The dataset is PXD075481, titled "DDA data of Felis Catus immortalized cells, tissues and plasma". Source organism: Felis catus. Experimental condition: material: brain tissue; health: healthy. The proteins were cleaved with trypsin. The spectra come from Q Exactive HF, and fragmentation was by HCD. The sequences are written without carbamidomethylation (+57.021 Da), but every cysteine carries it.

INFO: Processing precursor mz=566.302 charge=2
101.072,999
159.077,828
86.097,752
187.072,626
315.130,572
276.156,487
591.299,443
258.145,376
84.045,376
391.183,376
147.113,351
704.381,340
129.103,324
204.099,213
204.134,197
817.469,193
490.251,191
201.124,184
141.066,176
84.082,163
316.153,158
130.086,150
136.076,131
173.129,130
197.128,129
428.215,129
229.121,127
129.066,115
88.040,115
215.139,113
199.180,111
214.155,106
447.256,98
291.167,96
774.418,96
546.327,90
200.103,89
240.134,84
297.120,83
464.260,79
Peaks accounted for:
m/z 147.113: y1 +K
m/z 276.156: y2 +E
m/z 391.183: y3 +D
m/z 490.251: y4 +V
m/z 591.299: y5 +T
m/z 704.381: y6 +I
m/z 817.469: y7 +L
m/z 187.072: b2 +DA
m/z 315.130: b3 +Q
m/z 428.215: b4 +L
m/z 129.103: y1-H2O
m/z 130.086: y1-NH3
m/z 258.145: y2-H2O
m/z 464.260: y8-H2O^2+
m/z 297.120: b3-H2O
m/z 88.040: a1
m/z 159.077: a2
m/z 173.129: internal TV-CO
m/z 197.128: internal IT-H2O
m/z 200.103: internal AQ
m/z 201.124: internal TV
m/z 215.139: internal IT
m/z 316.153: internal TVD
m/z 84.045: immonium E-H2O
m/z 84.082: immonium K-NH3
m/z 86.097: immonium L/I
m/z 101.072: immonium Q
Best candidate: DAQLITVDEK [near certain]
Modified residues: none | Chemical formula: C48H82N12O19 | Matched intensity: 84% | Backbone bonds with an ion: 8 of 9 | Protein's organism: Felis catus | Measured neutral mass: 1130.589 Da